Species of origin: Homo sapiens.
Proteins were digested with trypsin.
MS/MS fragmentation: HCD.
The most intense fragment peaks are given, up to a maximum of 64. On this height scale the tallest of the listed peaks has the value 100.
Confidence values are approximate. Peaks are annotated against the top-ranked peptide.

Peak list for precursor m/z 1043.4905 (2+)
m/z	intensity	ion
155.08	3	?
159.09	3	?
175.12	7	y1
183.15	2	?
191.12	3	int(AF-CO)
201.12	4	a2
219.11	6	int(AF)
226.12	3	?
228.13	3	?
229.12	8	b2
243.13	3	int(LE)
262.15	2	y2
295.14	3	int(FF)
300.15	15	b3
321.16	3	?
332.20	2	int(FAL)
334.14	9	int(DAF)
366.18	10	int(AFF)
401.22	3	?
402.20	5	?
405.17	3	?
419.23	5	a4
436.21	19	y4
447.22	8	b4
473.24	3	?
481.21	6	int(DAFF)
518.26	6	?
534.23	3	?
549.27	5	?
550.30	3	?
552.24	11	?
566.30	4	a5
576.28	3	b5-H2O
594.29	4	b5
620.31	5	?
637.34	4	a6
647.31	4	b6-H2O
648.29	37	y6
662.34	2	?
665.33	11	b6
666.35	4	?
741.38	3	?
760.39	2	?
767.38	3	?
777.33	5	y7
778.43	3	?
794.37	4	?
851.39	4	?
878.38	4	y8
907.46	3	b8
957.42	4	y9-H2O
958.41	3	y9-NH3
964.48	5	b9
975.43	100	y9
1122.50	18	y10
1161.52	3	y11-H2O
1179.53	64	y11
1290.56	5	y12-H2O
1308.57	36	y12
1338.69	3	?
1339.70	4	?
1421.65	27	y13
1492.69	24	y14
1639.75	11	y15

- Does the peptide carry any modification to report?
  Yes, the peptide bears deamidation on N15.

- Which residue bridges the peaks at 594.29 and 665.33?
  Here the gap is 71.04, a match for alanine (A) with its residue mass of 71.04.

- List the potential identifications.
  LDAFFALEGFPTEPN(deam)SSSR [0.99]

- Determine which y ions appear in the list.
  y1, y2, y4, y6, y7, y8, y9, y10, y11, y12, y13, y14 and y15.

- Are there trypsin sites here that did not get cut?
  No site was missed.